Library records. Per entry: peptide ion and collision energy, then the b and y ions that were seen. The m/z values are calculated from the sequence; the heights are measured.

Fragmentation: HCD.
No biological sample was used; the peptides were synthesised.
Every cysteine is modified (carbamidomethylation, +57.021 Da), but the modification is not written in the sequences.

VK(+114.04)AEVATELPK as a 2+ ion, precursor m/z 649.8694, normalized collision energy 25
BEGIN PEAKS
147.113[10] <y_1>
244.166[34] <y_2>
342.214[24] <b_2>
357.250[6] <y_3>
413.251[10] <b_3>
542.293[7] <b_4>
587.340[6] <y_5>
600.335[91] <y_10++>
641.362[16] <b_5>
658.377[11] <y_6>
712.399[6] <b_6>
757.445[11] <y_7>
886.488[22] <y_8>
942.489[7] <b_8>
957.525[100] <y_9>
1055.573[17] <b_9>
1152.626[5] <b_10>
END PEAKS

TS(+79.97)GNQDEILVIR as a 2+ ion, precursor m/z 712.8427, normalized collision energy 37
BEGIN PEAKS
175.119[74] <y_1>
288.203[51] <y_2>
387.271[51] <y_3>
500.355[78] <y_4>
613.440[65] <y_5>
742.482[69] <y_6>
857.509[100] <y_7>
985.568[32] <y_8>
1099.611[13] <y_9>
1156.632[7] <y_10>
END PEAKS

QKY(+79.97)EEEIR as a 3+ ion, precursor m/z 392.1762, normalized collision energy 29
BEGIN PEAKS
175.119[64] <y_1>
288.203[100] <y_2>
417.246[52] <y_3>
523.731[6] <y_7++>
546.288[21] <y_4>
675.331[6] <y_5>
918.360[8] <y_6>
END PEAKS

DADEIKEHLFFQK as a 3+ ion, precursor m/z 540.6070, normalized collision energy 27
BEGIN PEAKS
147.113[19] <y_1>
187.071[77] <b_2>
275.171[8] <y_2>
302.098[27] <b_3>
341.700[5] <y_5++>
410.229[8] <y_6++>
422.240[16] <y_3>
431.141[14] <b_4>
469.714[27] <b_8++>
474.751[5] <y_7++>
526.256[13] <b_9++>
538.798[29] <y_8++>
544.225[5] <b_5>
569.308[30] <y_4>
595.340[32] <y_9++>
599.791[5] <b_10++>
659.861[22] <y_10++>
673.325[4] <b_11++>
682.392[12] <y_5>
717.375[100] <y_11++>
737.354[4] <b_12++>
752.893[5] <y_12++>
801.362[3] <b_7>
819.451[4] <y_6>
938.421[6] <b_8>
948.494[5] <y_7>
1076.589[3] <y_8>
END PEAKS

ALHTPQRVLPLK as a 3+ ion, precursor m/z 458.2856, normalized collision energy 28
BEGIN PEAKS
147.113[60] <y_1>
185.128[18] <b_2>
260.197[7] <y_2>
322.187[38] <b_3>
357.250[22] <y_3>
402.727[9] <b_7++>
423.235[16] <b_4>
470.334[4] <y_4>
475.811[56] <y_8++>
508.804[76] <b_9++>
526.335[100] <y_9++>
557.330[31] <b_10++>
594.864[98] <y_10++>
613.872[18] <b_11++>
651.406[4] <y_11++>
950.615[22] <y_8>
1016.600[7] <b_9>
1051.662[4] <y_9>
END PEAKS

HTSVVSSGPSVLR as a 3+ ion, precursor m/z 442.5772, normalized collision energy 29
BEGIN PEAKS
175.119[40] <y_1>
239.114[5] <b_2>
286.182[90] <y_5++>
288.203[12] <y_2>
314.692[9] <y_6++>
326.146[28] <b_3>
387.271[22] <y_3>
425.214[53] <b_4>
474.303[100] <y_4>
524.283[35] <b_5>
571.356[86] <y_5>
611.315[12] <b_6>
628.378[48] <y_6>
715.410[25] <y_7>
755.368[10] <b_8>
802.442[18] <y_8>
END PEAKS

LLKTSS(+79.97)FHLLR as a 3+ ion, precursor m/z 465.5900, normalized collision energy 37
BEGIN PEAKS
175.119[61] <y_1>
227.175[15] <b_2>
269.677[44] <y_4++>
288.203[43] <y_2>
343.211[10] <y_5++>
401.287[100] <y_3>
456.318[3] <b_4>
538.346[62] <y_4>
584.797[6] <y_9++>
685.414[58] <y_5>
1040.492[4] <y_8>
END PEAKS

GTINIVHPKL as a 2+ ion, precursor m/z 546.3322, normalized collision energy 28
BEGIN PEAKS
132.102[3] <y_1>
159.076[15] <b_2>
260.197[10] <y_2>
272.160[4] <b_3>
357.250[88] <y_3>
386.203[18] <b_4>
410.756[11] <y_7++>
467.298[38] <y_8++>
480.785[2] <b_9++>
494.309[34] <y_4>
499.287[13] <b_5>
517.821[7] <y_9++>
593.377[57] <y_5>
598.356[7] <b_6>
706.461[35] <y_6>
735.415[28] <b_7>
820.504[100] <y_7>
832.468[4] <b_8>
933.588[21] <y_8>
END PEAKS

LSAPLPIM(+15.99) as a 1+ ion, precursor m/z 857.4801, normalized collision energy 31
BEGIN PEAKS
166.053[19] <y_1>
279.137[6] <y_2>
369.213[7] <b_4>
376.190[100] <y_3>
482.297[3] <b_5>
489.274[3] <y_4>
579.350[2] <b_6>
586.327[18] <y_5>
657.364[5] <y_6>
692.434[1] <b_7>
END PEAKS

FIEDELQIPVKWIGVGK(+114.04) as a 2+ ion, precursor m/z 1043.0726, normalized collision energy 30
BEGIN PEAKS
261.160[42] <b_2>
318.177[80] <y_2>
390.202[8] <b_3>
417.246[13] <y_3>
474.267[30] <y_4>
505.229[15] <b_4>
587.351[11] <y_5>
634.272[27] <b_5>
747.356[21] <b_6>
773.430[14] <y_6>
875.415[29] <b_7>
901.525[18] <y_7>
988.499[23] <b_8>
1097.647[100] <y_9>
1210.731[20] <y_10>
1338.789[7] <y_11>
1451.873[5] <y_12>
1498.794[3] <b_12>
1611.878[6] <b_13>
1695.943[2] <y_14>
END PEAKS

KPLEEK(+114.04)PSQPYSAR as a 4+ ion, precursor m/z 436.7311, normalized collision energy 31
BEGIN PEAKS
167.098[2] <y_3++>
175.119[22] <y_1>
226.155[11] <b_2>
246.156[8] <y_2>
297.156[47] <y_5++>
333.188[97] <y_3>
339.239[12] <b_3>
420.235[17] <b_6++>
453.227[10] <y_8++>
468.282[8] <b_4>
468.761[6] <b_7++>
469.228[3] <y_11+++>
496.251[41] <y_4>
512.277[16] <b_8++>
539.274[3] <y_13+++>
574.296[1] <y_9++>
576.306[20] <b_9++>
593.304[100] <y_5>
597.324[22] <b_5>
624.833[4] <b_10++>
721.363[2] <y_6>
808.395[4] <y_7>
839.462[15] <b_6>
905.448[2] <y_8>
END PEAKS